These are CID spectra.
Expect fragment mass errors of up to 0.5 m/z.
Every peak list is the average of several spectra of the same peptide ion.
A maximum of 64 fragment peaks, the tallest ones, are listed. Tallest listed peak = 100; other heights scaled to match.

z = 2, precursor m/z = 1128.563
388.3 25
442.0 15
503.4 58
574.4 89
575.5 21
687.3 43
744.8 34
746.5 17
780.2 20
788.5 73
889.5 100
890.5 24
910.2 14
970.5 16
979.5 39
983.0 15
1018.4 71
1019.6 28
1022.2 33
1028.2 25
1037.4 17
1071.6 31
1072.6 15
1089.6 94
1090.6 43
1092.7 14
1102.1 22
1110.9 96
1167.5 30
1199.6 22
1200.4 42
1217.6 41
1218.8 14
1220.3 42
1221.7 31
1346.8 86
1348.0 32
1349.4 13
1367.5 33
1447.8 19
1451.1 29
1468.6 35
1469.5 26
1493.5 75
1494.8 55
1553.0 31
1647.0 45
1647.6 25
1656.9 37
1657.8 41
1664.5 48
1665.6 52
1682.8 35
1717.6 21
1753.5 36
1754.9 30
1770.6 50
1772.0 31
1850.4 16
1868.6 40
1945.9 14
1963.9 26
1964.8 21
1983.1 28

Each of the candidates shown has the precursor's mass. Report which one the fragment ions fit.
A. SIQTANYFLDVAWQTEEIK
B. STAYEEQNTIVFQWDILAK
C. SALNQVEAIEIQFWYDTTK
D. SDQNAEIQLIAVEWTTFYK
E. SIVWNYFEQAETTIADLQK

It is E, SIVWNYFEQAETTIADLQK. Matches (b and y ions) = 2 for A, 2 for B, 0 for C, 0 for D and 21 for E.

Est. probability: 99%
Annotated peaks:
889.5	y8
1089.6	y10
574.4	y5
1346.8	y12
1493.5	y13
788.5	y7
1018.4	y9
503.4	y4
1770.6	y15
687.3	y6
1090.6	y10 iso1
1217.6	y11
1657.8	y14 iso1
1656.9	y14
1468.6	b12
1682.8	b14
1367.5	b11
1348.0	y12 iso1
1167.5	b9
1019.6	y9 iso1
1963.9	b17-18
1469.5	b12 iso1
388.3	y3
890.5	y8 iso1
1199.6	y11-18
575.5	y5 iso1
1964.8	b17-18 iso1
746.5	b6-17
910.2	b7
1349.4	b11-18